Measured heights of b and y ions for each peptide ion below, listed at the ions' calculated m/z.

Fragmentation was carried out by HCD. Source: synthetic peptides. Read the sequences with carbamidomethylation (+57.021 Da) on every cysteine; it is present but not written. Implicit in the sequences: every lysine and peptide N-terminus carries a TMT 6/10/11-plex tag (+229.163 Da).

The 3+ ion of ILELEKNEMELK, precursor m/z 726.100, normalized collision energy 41
- m/z 343.2543: 100 (b1)
- m/z 376.2757: 75 (y1)
- m/z 456.3383: 49 (b2)
- m/z 489.3598: 59 (y2)
- m/z 585.3809: 83 (b3)
- m/z 592.8864: 10 (b6++)
- m/z 618.4024: 28 (y3)
- m/z 649.9078: 19 (b7++)
- m/z 675.3968: 21 (y7++)
- m/z 698.4650: 29 (b4)
- m/z 714.4291: 39 (b8++)
- m/z 739.9181: 11 (y8++)
- m/z 749.4429: 42 (y4)
- m/z 779.9494: 16 (b9++)
- m/z 796.4601: 20 (y9++)
- m/z 827.5076: 39 (b5)
- m/z 844.4707: 36 (b10++)
- m/z 860.9814: 13 (y10++)
- m/z 878.4855: 21 (y5)
- m/z 901.0127: 8 (b11++)
- m/z 917.5234: 27 (y11++)
- m/z 992.5284: 32 (y6)
- m/z 1349.7863: 3 (y7)
- m/z 1427.8510: 3 (b8)
- m/z 1478.8289: 3 (y8)

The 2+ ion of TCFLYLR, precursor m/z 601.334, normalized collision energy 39
- m/z 175.1190: 100 (y1)
- m/z 288.2030: 7 (y2)
- m/z 331.2179: 16 (b1)
- m/z 451.2664: 6 (y3)
- m/z 491.2485: 28 (b2)
- m/z 564.3504: 7 (y4)
- m/z 638.3170: 61 (b3)
- m/z 711.4188: 9 (y5)
- m/z 751.4010: 75 (b4)
- m/z 871.4495: 15 (y6)
- m/z 914.4644: 47 (b5)
- m/z 1027.5485: 12 (b6)

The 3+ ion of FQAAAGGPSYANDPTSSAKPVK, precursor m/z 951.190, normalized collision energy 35
- m/z 376.2757: 14 (y1)
- m/z 377.2386: 11 (b1)
- m/z 465.3311: 5 (y4++)
- m/z 475.3441: 2 (y2)
- m/z 500.8496: 4 (y5++)
- m/z 505.2972: 16 (b2)
- m/z 544.3656: 5 (y6++)
- m/z 572.3969: 43 (y3)
- m/z 576.3343: 17 (b3)
- m/z 587.8817: 7 (y7++)
- m/z 638.4055: 2 (y8++)
- m/z 647.3714: 25 (b4)
- m/z 686.9318: 100 (y9++)
- m/z 718.4086: 23 (b5)
- m/z 744.4453: 5 (y10++)
- m/z 775.4300: 15 (b6)
- m/z 801.4668: 16 (y11++)
- m/z 832.4515: 23 (b7)
- m/z 836.9854: 5 (y12++)
- m/z 918.5170: 3 (y13++)
- m/z 929.6548: 8 (y4)
- m/z 1000.6919: 5 (y5)
- m/z 1010.5594: 5 (y15++)
- m/z 1016.5363: 10 (b9)
- m/z 1039.0702: 3 (y16++)
- m/z 1067.5808: 5 (y17++)
- m/z 1087.7240: 6 (y6)
- m/z 1103.0994: 4 (y18++)
- m/z 1138.6179: 3 (y19++)
- m/z 1140.5867: 10 (b19++)
- m/z 1174.1366: 2 (y20++)
- m/z 1174.7560: 6 (y7)
- m/z 1179.5996: 6 (b10)
- m/z 1238.1658: 1 (y21++)
- m/z 1238.6472: 3 (b21++)
- m/z 1250.6367: 5 (b11)
- m/z 1275.8037: 4 (y8)
- m/z 1364.6797: 4 (b12)
- m/z 1372.8564: 16 (y9)
- m/z 1479.7065: 24 (b13)
- m/z 1487.8834: 3 (y10)
- m/z 1601.9263: 2 (y11)
- m/z 1672.9634: 2 (y12)